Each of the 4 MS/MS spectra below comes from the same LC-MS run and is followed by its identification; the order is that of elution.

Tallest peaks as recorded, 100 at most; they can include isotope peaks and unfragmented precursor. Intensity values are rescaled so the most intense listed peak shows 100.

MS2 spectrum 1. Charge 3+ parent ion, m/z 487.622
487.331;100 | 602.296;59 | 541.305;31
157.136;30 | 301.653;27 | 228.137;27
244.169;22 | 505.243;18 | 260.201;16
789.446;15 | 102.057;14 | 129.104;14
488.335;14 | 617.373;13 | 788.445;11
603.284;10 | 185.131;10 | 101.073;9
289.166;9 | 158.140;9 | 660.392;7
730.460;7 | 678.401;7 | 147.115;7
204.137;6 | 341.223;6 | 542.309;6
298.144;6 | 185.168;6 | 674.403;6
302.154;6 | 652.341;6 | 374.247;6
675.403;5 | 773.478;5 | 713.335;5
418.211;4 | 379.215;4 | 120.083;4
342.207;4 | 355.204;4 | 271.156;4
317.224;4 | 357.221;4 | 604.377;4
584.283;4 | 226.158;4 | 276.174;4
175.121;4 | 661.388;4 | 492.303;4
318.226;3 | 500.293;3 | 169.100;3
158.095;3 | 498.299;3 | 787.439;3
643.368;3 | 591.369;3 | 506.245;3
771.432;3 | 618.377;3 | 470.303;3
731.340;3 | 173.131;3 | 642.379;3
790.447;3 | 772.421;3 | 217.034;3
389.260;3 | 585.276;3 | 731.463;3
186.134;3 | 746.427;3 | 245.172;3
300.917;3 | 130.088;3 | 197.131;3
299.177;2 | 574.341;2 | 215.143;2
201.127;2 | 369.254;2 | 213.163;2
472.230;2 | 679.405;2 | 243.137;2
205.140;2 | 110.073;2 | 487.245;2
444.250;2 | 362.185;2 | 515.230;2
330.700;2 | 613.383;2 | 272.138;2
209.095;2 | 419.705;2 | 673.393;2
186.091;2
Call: QLHLVSIQPAEPK via the M+1 peak (prob. 0.99)
Calculated mass: 1458.8195 Da; Intensity explained: 24%; Measured neutral mass: 1459.844 Da (M+1 peak)
Annotated peaks: 147.115 y1, 244.169 y2, 444.250 y4, 541.305 y5, 271.156 y5²⁺, 379.215 b3, 492.303 b4, 591.369 b5, 678.401 b6, 129.104 y1-H2O, 130.088 y1-NH3, 226.158 y2-H2O, 355.204 y3-H2O, 652.341 y6-NH3, 362.185 b3-NH3, 574.341 b5-NH3, 660.392 b6-H2O, 330.700 b6-H2O²⁺, 773.478 b7-H2O, 500.293 b9-NH3²⁺, 101.073 a1, 298.144 int(PAE), 102.057 imm. E, 110.073 imm. H, 245.172 y2 iso1, 542.309 y5 iso1, 679.405 b6 iso1

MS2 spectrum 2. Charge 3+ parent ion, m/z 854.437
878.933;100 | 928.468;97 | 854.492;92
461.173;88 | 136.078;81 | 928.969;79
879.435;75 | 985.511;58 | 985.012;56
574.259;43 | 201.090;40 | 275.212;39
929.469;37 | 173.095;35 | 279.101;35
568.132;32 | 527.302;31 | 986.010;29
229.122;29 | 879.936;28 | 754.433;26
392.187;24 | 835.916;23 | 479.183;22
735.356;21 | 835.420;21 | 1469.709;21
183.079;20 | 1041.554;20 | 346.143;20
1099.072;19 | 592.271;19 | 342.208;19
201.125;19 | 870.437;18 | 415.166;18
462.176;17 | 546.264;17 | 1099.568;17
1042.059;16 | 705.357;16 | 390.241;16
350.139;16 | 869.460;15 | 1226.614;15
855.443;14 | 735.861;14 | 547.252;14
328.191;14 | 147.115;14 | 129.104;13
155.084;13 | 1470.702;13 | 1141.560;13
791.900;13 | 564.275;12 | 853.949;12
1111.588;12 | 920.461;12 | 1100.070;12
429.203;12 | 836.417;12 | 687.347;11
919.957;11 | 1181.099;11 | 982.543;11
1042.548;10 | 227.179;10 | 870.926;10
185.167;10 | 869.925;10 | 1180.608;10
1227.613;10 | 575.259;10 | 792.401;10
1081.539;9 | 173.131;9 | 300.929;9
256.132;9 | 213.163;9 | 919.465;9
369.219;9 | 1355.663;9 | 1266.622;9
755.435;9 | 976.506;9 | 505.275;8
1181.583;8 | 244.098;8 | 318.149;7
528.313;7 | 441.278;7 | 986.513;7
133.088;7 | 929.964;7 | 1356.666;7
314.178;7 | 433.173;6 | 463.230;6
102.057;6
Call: EAYDLLVSSINEDELDNIHDKK via the M+1 peak (prob. 0.99)
Calculated mass: 2559.2340 Da; Intensity explained: 80%; Protein: Helix-turn-helix transcriptional regulator (CKN69_05805, A0A2R8A313); Measured neutral mass: 2560.289 Da (M+1 peak)
Annotated peaks: 147.115 y1, 275.212 y2, 390.241 y3, 527.302 y4, 754.433 y6, 869.460 y7, 982.543 y8, 1111.588 y9, 1226.614 y10, 1355.663 y11, 1469.709 y12, 735.356 y12²⁺, 791.900 y13²⁺, 835.420 y14²⁺, 878.933 y15²⁺, 928.468 y16²⁺, 985.012 y17²⁺, 1041.554 y18²⁺, 1099.072 y19²⁺, 1180.608 y20²⁺, 201.090 b2, 479.183 b4, 592.271 b5, 705.357 b6, 129.104 y1-H2O, 869.925 y15-H2O²⁺, 919.465 y16-H2O²⁺, 976.506 y17-NH3²⁺, 183.079 b2-H2O, 346.143 b3-H2O, 461.173 b4-H2O, 574.259 b5-H2O, 687.347 b6-H2O, 102.057 a1, 173.095 a2, 564.275 a5, 173.131 int(SI-CO), 185.167 int(LV-CO), 201.125 int(SI), 213.163 int(LV), 227.179 int(LL), 229.122 int(DL), 244.098 int(NE), 279.101 int(YD), 342.208 int(DLL), 350.139 int(AYD), 392.187 int(YDL), 441.278 int(DLLV), 505.275 int(YDLL), 136.078 imm. Y, 462.176 b4-H2O iso1, 575.259 b5-H2O iso1, 735.861 y12²⁺ iso1, 755.435 y6 iso1, 792.401 y13²⁺ iso1, 835.916 y14²⁺ iso1, 836.417 y14²⁺ iso2, 879.435 y15²⁺ iso1, 879.936 y15²⁺ iso2, 928.969 y16²⁺ iso1, 929.469 y16²⁺ iso2, 929.964 y16²⁺ iso3, 985.511 y17²⁺ iso1, 986.010 y17²⁺ iso2, 986.513 y17²⁺ iso3, 1042.059 y18²⁺ iso1, 1099.568 y19²⁺ iso1, 1100.070 y19²⁺ iso2, 1227.613 y10 iso1, 1356.666 y11 iso1, 1470.702 y12 iso1

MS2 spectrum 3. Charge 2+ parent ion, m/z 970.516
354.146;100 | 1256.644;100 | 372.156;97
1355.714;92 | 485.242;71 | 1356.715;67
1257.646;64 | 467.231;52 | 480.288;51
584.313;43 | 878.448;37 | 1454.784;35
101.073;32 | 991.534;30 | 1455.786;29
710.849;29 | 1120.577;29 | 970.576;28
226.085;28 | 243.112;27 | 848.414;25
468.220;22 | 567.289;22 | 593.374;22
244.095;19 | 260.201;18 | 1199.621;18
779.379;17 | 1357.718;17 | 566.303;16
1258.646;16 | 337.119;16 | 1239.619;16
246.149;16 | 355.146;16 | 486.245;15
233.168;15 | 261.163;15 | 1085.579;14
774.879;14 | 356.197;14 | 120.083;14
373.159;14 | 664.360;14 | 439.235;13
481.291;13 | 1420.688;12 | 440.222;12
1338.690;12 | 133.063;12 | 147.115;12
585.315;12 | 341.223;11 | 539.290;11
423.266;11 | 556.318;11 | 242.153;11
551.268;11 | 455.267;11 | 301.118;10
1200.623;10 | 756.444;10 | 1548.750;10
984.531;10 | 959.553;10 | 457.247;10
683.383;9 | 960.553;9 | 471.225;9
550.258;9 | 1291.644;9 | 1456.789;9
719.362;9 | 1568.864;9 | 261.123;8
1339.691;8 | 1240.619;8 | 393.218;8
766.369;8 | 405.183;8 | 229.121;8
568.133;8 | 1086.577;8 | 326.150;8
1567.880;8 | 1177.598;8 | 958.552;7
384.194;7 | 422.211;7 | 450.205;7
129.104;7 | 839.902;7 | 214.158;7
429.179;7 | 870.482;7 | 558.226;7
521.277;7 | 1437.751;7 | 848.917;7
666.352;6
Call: ENQLVVGNTNNYIGYLK via the M+1 peak (prob. 0.99)
Calculated mass: 1937.9847 Da; Intensity explained: 70%; Protein: ABC transporter permease (CKN69_11395, A0A2R8A0Z6); Measured neutral mass: 1939.017 Da (M+1 peak)
Annotated peaks: 147.115 y1, 260.201 y2, 423.266 y3, 480.288 y4, 593.374 y5, 756.444 y6, 870.482 y7, 984.531 y8, 1085.579 y9, 1199.621 y10, 1256.644 y11, 1355.714 y12, 1454.784 y13, 1567.880 y14, 244.095 b2, 372.156 b3, 485.242 b4, 584.313 b5, 683.383 b6, 129.104 y1-H2O, 1239.619 y11-NH3, 1338.690 y12-NH3, 1437.751 y13-NH3, 226.085 b2-H2O, 354.146 b3-H2O, 467.231 b4-H2O, 468.220 b4-NH3, 566.303 b5-H2O, 567.289 b5-NH3, 666.352 b6-NH3, 457.247 a4, 556.318 a5, 214.158 int(QL-CO), 242.153 int(QL), 243.112 int(NQ), 341.223 int(QLV), 356.197 int(NQL), 455.267 int(NQLV), 101.073 imm. Q, 355.146 b3-H2O iso1, 373.159 b3 iso1, 481.291 y4 iso1, 486.245 b4 iso1, 585.315 b5 iso1, 1086.577 y9 iso1, 1200.623 y10 iso1, 1240.619 y11-NH3 iso1, 1257.646 y11 iso1, 1258.646 y11 iso2, 1339.691 y12-NH3 iso1, 1356.715 y12 iso1, 1357.718 y12 iso2, 1455.786 y13 iso1, 1456.789 y13 iso2

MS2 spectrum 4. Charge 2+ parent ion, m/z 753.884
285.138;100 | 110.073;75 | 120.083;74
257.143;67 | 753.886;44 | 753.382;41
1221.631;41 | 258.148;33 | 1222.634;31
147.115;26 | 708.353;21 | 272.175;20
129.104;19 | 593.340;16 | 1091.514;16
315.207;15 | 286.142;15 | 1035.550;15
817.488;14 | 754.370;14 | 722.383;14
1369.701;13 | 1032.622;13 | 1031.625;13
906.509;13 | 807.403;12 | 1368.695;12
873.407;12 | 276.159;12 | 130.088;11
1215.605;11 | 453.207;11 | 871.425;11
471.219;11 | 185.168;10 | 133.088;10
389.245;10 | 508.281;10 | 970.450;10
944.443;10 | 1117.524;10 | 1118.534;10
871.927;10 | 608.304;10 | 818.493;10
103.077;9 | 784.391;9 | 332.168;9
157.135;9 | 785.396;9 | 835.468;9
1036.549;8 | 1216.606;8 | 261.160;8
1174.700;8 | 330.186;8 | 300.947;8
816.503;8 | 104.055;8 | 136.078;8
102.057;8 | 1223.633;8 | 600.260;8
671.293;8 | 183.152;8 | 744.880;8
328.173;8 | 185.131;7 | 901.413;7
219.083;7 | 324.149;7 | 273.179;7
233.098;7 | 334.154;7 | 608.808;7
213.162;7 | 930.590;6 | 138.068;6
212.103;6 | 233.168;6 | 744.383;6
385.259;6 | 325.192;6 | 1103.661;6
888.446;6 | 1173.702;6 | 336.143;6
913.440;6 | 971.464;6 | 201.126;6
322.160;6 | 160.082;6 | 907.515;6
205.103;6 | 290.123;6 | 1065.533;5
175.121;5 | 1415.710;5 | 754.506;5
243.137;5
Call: HFWEAIEGFLEK via the M+1 peak (prob. 0.99)
Calculated mass: 1504.7351 Da; Intensity explained: 62%; Measured neutral mass: 1505.753 Da (M+1 peak)
Annotated peaks: 147.115 y1, 276.159 y2, 389.245 y3, 593.340 y5, 722.383 y6, 835.468 y7, 906.509 y8, 1035.550 y9, 1221.631 y10, 1368.695 y11, 285.138 b2, 471.219 b3, 600.260 b4, 671.293 b5, 784.391 b6, 913.440 b7, 970.450 b8, 1117.524 b9, 129.104 y1-H2O, 130.088 y1-NH3, 258.148 y2-H2O, 453.207 b3-H2O, 257.143 a2, 744.383 p-H2O²⁺, 744.880 p-NH3²⁺, 753.382 p²⁺, 157.135 int(AI-CO), 185.131 int(AI), 243.137 int(IE), 102.057 imm. E, 110.073 imm. H, 120.083 imm. F, 286.142 b2 iso1, 753.886 p²⁺ iso1, 785.396 b6 iso1, 907.515 y8 iso1, 1036.549 y9 iso1, 1118.534 b9 iso1, 1222.634 y10 iso1, 1223.633 y10 iso2, 1369.701 y11 iso1

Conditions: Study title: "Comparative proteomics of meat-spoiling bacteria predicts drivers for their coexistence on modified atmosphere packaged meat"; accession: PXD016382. The sample: material: bacterial cells; medium: meat simulation medium; time: exponential growth phase. The peptides come from proteins digested with trypsin. The peptide ions were fragmented by HCD; the mass spectrometer was Q Exactive HF-X.